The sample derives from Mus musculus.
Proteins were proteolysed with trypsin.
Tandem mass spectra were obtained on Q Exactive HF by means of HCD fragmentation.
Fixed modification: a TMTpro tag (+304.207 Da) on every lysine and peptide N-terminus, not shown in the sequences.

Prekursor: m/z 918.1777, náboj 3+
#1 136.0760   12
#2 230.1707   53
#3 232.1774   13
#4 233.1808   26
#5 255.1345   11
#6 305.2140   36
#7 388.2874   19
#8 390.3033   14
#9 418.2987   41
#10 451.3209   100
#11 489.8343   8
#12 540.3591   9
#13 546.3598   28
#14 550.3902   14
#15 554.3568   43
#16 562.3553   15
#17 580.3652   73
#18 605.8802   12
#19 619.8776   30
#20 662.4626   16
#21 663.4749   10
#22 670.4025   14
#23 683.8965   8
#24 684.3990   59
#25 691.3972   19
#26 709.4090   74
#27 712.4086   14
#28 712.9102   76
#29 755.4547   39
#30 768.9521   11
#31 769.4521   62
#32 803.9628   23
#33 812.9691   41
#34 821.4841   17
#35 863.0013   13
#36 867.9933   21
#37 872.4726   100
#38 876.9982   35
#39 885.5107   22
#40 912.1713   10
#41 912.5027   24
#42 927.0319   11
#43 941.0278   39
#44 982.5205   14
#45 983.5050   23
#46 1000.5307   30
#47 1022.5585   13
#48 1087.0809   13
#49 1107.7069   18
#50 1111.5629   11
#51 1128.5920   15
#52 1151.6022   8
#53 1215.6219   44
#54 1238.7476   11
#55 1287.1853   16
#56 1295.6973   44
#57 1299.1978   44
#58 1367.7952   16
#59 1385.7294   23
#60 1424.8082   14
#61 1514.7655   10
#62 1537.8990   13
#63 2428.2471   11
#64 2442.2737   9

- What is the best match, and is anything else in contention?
  LQKEMEGLSQQYEEK (confidence 99%)

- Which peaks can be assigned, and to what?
  Imm-Y (136.08), whole tag (305.21), a1 (390.30), b1 (418.30), y1 (451.32), b3²⁺ (489.83), b2 (546.36), b4²⁺ (554.36), y2-H2O (562.36), y2 (580.37), b5²⁺ (619.88), b6²⁺ (684.40), y3-H2O (691.40), y3 (709.41), b7²⁺ (712.91), b8²⁺ (769.45), b9-H2O²⁺ (803.96), b9²⁺ (812.97), b10-H2O²⁺ (867.99), y4 (872.47), b10²⁺ (877.00), precursor-H2O³⁺ (912.17), precursor-NH3³⁺ (912.50), b11²⁺ (941.03), y5-H2O (982.52), y5-NH3 (983.51), y5 (1000.53), b12²⁺ (1022.56), b13²⁺ (1087.08), b4 (1107.71), y6-NH3 (1111.56), y6 (1128.59), b14²⁺ (1151.60), y7 (1215.62), b5 (1238.75), b6 (1367.80), y9 (1385.73), b7 (1424.81), y10 (1514.77), b8 (1537.90)